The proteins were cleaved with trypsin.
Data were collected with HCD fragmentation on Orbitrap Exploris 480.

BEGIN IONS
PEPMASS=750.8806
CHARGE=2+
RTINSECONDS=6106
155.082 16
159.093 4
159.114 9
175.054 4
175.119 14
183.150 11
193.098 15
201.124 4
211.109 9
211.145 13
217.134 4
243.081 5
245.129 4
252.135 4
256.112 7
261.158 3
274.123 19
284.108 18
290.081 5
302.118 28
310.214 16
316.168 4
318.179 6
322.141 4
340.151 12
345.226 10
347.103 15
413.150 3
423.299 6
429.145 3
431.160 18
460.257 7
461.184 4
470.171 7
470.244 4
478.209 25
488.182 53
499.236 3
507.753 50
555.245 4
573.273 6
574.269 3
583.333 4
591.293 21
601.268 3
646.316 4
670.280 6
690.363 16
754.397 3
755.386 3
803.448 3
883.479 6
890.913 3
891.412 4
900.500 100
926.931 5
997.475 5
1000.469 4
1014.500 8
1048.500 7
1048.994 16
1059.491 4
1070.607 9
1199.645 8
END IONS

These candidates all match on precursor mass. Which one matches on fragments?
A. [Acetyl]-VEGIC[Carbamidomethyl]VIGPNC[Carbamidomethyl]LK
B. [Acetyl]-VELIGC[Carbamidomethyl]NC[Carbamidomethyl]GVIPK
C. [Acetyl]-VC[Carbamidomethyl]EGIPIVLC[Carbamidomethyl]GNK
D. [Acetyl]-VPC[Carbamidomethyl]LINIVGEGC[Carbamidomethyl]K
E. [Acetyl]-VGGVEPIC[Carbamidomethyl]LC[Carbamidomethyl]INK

Answer: C ([Acetyl]-VC[Carbamidomethyl]EGIPIVLC[Carbamidomethyl]GNK). b and y ion matches: 2 for A, 0 for B, 13 for C, 0 for D and 1 for E.

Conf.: 0.90
Assigned peaks: internal-IP-CO 183.150 | internal-IP 211.145 | y2 261.158 | a2 274.123 | b2-H2O 284.108 | internal-C[Carbamidomethyl]E 290.081 | b2 302.118 | internal-PIV 310.214 | y3 318.179 | internal-C[Carbamidomethyl]EG 347.103 | b3-H2O 413.150 | internal-IPIV 423.299 | b3 431.160 | y4-NH3 461.184 | b4-H2O 470.171 | y4 478.209 | b4 488.182 | a5 573.273 | y5-NH3 574.269 | internal-PIVLC[Carbamidomethyl] 583.333 | y5 591.293 | b5 601.268 | y6 690.363 | y7 803.448 | y8-NH3 883.479 | y8 900.500 | y10 1070.607 | y11 1199.645